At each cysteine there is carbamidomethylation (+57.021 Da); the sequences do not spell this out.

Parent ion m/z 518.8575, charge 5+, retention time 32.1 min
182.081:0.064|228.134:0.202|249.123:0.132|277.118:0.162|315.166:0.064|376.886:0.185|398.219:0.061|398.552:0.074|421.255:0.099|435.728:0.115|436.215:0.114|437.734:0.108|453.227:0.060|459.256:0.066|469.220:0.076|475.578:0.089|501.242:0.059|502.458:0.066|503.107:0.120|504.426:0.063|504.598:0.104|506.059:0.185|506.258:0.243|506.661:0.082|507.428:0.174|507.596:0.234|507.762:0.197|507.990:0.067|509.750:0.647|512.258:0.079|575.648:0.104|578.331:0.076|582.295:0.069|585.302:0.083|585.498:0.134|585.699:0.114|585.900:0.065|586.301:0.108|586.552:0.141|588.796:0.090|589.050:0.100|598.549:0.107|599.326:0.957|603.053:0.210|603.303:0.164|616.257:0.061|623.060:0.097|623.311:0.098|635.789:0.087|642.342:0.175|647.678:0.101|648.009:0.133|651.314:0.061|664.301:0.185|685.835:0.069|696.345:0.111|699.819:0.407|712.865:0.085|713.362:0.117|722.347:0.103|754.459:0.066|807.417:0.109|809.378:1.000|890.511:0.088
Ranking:
- TM(ox)VSGKKALIM(ox)AGLEKERCSEGY (possible, 60%)
- other (possible, 40%)
Peak identities:
182.081:0.064 = y1|228.134:0.202 = unassigned|249.123:0.132 = unassigned|277.118:0.162 = unassigned|315.166:0.064 = unassigned|376.886:0.185 = unassigned|398.219:0.061 = b11 3+|398.552:0.074 = b11 3+ isotope|421.255:0.099 = unassigned|435.728:0.115 = unassigned|436.215:0.114 = unassigned|437.734:0.108 = unassigned|453.227:0.060 = unassigned|459.256:0.066 = unassigned|469.220:0.076 = unassigned|475.578:0.089 = unassigned|501.242:0.059 = unassigned|502.458:0.066 = unassigned|503.107:0.120 = unassigned|504.426:0.063 = unassigned|504.598:0.104 = unassigned|506.059:0.185 = p-CH4SO 5+|506.258:0.243 = p-CH4SO 5+ isotope|506.661:0.082 = unassigned|507.428:0.174 = unassigned|507.596:0.234 = unassigned|507.762:0.197 = unassigned|507.990:0.067 = unassigned|509.750:0.647 = unassigned|512.258:0.079 = unassigned|575.648:0.104 = unassigned|578.331:0.076 = unassigned|582.295:0.069 = unassigned|585.302:0.083 = unassigned|585.498:0.134 = unassigned|585.699:0.114 = unassigned|585.900:0.065 = unassigned|586.301:0.108 = unassigned|586.552:0.141 = unassigned|588.796:0.090 = unassigned|589.050:0.100 = unassigned|598.549:0.107 = unassigned|599.326:0.957 = unassigned|603.053:0.210 = unassigned|603.303:0.164 = unassigned|616.257:0.061 = unassigned|623.060:0.097 = unassigned|623.311:0.098 = unassigned|635.789:0.087 = y10 2+|642.342:0.175 = unassigned|647.678:0.101 = unassigned|648.009:0.133 = unassigned|651.314:0.061 = unassigned|664.301:0.185 = y11 2+|685.835:0.069 = unassigned|696.345:0.111 = unassigned|699.819:0.407 = y12 2+|712.865:0.085 = unassigned|713.362:0.117 = unassigned|722.347:0.103 = unassigned|754.459:0.066 = unassigned|807.417:0.109 = unassigned|809.378:1.000 = unassigned|890.511:0.088 = unassigned

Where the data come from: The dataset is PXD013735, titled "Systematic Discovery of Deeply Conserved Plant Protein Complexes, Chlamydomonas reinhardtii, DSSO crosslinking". The sample comes from Chlamydomonas reinhardtii. Conditions of this sample: run type: fraction series; strain: UTEX 90; material: whole-cell native extract; treatment: DSSO crosslinking (0.5 mM, 1 hour); extract: size exclusion chromatography fraction of native extract; fraction: SEC fraction 19. The digestion used chymotrypsin. Instrument and fragmentation method: Orbitrap Fusion Lumos, CID.